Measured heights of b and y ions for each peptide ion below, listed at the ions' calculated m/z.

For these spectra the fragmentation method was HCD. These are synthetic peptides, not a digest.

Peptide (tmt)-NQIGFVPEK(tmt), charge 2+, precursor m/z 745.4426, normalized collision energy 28
344.213	140	b1
376.276	250	y1
472.272	330	b2
505.318	20	y2
585.356	360	b3
602.371	999	y3
642.377	110	b4
701.440	200	y4
789.446	290	b5
848.508	70	y5
888.514	599	b6
905.529	410	y6
1018.613	110	y7
1114.609	110	b8
1146.672	50	y8

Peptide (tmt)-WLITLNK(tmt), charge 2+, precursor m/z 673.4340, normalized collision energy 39
376.276	490	y1
416.250	999	b1
490.319	470	y2
529.334	829	b2
603.403	370	y3
642.418	549	b3
704.450	709	y4
743.465	350	b4
817.534	509	y5
856.549	150	b5
930.619	480	y6
970.592	70	b6

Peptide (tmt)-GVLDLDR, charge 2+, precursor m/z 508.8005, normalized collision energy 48
175.119	999	y1
287.192	310	b1
290.146	80	y2
386.260	360	b2
403.230	260	y3
499.344	130	b3
518.257	30	y4
614.371	380	b4
631.341	20	y5